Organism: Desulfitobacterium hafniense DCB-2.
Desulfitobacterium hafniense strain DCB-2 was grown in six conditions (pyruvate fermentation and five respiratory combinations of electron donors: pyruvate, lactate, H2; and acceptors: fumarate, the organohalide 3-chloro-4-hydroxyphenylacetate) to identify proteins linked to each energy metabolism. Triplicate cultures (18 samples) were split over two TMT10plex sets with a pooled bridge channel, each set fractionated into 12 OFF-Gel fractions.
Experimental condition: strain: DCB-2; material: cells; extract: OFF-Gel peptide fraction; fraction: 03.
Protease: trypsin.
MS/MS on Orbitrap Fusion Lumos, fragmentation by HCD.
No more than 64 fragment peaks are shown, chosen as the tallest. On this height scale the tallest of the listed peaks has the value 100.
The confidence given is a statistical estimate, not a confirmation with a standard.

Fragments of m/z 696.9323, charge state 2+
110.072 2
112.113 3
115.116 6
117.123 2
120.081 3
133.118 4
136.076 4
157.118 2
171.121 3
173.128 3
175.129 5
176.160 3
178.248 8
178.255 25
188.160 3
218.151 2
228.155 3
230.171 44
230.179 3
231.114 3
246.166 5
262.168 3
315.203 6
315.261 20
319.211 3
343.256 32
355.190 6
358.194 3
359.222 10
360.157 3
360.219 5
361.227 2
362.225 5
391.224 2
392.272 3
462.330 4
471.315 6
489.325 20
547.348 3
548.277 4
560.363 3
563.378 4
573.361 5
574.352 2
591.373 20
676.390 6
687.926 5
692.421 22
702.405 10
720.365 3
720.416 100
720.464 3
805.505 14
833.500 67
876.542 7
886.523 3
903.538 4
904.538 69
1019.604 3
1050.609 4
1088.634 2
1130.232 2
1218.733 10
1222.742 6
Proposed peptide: (+229.16)-LFTEIAP(+15.99)K(+229.16) [fairly high, 90%]
Mods: a TMT 6/10/11-plex tag on the N-terminus, oxidation on P7 and a TMT 6/10/11-plex tag on K8
Chemical formula: C60[13C]8H111N11[15N]2O17
Monoisotopic mass: 1391.8430 Da
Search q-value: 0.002
Protein match: Large ribosomal subunit protein bL17 (rplQ, B8G1Z5)
Measured neutral mass: 1391.850 Da
Stretches of unproven order: P7-K8
Peak labels: 120.081: imm F, 230.171: whole tag, 315.261: a1, 343.256: b1, 462.330: a2, 471.315: y2-18, 489.325: y2, 560.363: y3, 563.378: a3, 573.361: b3-18, 591.373: b3, 687.926: precursor-18(2+), 692.421: a4, 702.405: b4-18, 720.416: b4, 805.505: a5, 833.500: b5, 876.542: a6, 886.523: b6-18, 903.538: y6, 904.538: b6, 1050.609: y7